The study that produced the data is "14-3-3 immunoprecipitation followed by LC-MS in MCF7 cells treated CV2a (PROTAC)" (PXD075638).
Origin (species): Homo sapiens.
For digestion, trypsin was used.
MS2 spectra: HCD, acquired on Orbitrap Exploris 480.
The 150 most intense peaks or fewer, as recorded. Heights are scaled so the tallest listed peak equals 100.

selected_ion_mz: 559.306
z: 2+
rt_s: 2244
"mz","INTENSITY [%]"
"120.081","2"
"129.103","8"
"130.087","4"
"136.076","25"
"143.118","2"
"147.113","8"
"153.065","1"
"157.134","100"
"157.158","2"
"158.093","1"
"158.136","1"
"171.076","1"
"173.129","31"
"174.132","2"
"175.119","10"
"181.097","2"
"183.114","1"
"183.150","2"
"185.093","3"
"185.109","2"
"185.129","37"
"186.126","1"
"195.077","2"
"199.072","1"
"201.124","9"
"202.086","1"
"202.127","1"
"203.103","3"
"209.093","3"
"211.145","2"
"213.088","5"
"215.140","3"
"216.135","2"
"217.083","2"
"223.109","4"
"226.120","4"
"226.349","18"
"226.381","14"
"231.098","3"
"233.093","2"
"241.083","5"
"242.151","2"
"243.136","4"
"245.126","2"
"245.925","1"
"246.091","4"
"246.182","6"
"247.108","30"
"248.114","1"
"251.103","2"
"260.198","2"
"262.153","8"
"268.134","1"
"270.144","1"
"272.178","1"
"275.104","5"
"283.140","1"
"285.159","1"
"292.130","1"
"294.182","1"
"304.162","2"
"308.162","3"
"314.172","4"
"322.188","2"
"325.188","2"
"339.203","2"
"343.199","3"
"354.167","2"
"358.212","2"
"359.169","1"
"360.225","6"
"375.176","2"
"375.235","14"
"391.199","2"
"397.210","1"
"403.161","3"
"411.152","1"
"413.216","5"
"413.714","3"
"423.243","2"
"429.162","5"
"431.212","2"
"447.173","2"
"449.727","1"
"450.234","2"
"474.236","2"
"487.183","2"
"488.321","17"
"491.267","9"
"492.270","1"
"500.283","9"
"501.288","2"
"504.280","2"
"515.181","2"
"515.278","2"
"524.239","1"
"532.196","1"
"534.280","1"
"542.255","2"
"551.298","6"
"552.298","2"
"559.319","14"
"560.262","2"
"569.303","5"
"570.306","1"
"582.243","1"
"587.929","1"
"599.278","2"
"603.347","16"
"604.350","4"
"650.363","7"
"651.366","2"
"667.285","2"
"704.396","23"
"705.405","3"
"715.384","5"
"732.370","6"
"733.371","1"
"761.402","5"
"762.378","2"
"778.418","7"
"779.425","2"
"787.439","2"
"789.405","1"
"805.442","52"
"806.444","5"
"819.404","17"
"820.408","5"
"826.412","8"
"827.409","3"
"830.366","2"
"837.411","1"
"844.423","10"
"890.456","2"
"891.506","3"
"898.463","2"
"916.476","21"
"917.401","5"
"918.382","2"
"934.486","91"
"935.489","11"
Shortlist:
* EPIQVQTFR (confidence 90%)
Modified residues: none | Formula: C50H80N14O15 | Monoisotopic mass: 1116.5928 Da | Bonds covered: 6 of 8 | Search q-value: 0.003 | Species: Homo sapiens | Order taken from the database: E1-P2, Q6-T7
Peak annotations: 175.119 is y1 +R, 322.188 is y2 +F, 551.298 is y4 +QT, 650.363 is y5 +V, 778.418 is y6 +Q, 891.506 is y7 +I, 158.093 is y1-NH3, 761.402 is y6-NH3, 209.093 is b2-H2O, 450.234 is b4-H2O, 120.081 is imm(F), 552.298 is y4 13C, 651.366 is y5 13C, 779.425 is y6 13C
Likely co-fragmented peptide: AIETTDIISR (2+), giving 185.129 is b2, 262.153 is y2, 314.172 is b3, 375.235 is y3, 488.321 is y4, 603.347 is y5, 704.396 is y6, 805.442 is y7, 934.486 is y8